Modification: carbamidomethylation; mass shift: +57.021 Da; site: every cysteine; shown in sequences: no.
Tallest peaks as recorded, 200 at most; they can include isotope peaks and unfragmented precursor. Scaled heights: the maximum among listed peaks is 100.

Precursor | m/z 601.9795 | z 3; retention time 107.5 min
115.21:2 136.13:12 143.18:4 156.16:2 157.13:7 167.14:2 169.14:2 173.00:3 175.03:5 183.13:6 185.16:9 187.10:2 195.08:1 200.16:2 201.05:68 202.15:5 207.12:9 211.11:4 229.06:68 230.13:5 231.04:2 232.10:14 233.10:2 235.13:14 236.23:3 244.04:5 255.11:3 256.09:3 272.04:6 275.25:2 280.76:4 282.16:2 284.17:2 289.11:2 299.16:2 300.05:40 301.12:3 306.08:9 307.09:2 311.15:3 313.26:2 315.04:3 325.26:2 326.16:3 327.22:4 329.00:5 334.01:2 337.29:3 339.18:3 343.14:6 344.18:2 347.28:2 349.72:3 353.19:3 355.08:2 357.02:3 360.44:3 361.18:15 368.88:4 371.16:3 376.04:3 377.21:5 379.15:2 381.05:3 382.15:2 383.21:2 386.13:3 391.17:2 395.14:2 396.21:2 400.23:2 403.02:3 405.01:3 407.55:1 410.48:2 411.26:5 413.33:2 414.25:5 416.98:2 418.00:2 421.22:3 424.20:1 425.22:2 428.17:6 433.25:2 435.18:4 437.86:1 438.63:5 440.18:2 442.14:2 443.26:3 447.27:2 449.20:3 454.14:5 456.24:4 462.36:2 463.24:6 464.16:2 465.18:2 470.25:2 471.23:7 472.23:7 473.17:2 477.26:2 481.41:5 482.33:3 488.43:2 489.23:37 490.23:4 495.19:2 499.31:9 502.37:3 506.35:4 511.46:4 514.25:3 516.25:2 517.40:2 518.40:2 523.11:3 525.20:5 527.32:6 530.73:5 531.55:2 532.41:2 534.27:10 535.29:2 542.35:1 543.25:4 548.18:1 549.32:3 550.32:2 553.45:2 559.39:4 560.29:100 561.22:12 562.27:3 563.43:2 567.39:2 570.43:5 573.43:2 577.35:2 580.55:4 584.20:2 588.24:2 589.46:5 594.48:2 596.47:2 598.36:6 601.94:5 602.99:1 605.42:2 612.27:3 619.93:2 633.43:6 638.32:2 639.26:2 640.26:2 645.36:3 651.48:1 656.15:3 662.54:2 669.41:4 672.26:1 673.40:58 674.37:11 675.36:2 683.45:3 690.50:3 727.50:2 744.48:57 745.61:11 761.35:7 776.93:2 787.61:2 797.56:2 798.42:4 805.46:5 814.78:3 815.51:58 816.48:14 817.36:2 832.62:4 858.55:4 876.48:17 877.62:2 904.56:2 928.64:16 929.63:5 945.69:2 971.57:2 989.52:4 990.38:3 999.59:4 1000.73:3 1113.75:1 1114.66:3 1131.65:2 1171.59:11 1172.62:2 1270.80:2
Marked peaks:
175.03 → y1
232.10 → y2
361.18 → y3
489.23 → y4
560.29 → y5
673.40 → y6
744.48 → y7
928.64 → y9
999.59 → y10
1114.66 → y11
1171.59 → y12
229.06 → b2
300.05 → b3
463.24 → b4
534.27 → b5
633.43 → b6
690.50 → b7
805.46 → b8
876.48 → b9
989.52 → b10
1131.65 → b12
201.05 → a2
815.51 → y8 or b17(2+)
136.13 → imm. Y
464.16 → b4 iso1
490.23 → y4 iso1
535.29 → b5 iso1
561.22 → y5 iso1
674.37 → y6 iso1
745.61 → y7 iso1
877.62 → b9 iso1
929.63 → y9 iso1
990.38 → b10 iso1
1000.73 → y10 iso1
1172.62 → y12 iso1
Peptide: DLAYAVGDALAALAQEGR
Estimated probability: 99%
Mods: none | Calculated mass: 1802.9163 Da | Intensity explained: 56% | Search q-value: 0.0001

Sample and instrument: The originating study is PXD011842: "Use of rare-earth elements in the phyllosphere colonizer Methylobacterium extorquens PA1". Sample species: Methylorubrum extorquens PA1. Experimental condition: strain: PA1; material: bacterial cells; setting: in planta (Arabidopsis thaliana phyllosphere). Protease for the digest: trypsin. Mass spectrometer Orbitrap Fusion, fragmentation HCD. Fragment m/z values are accurate only to about 0.5.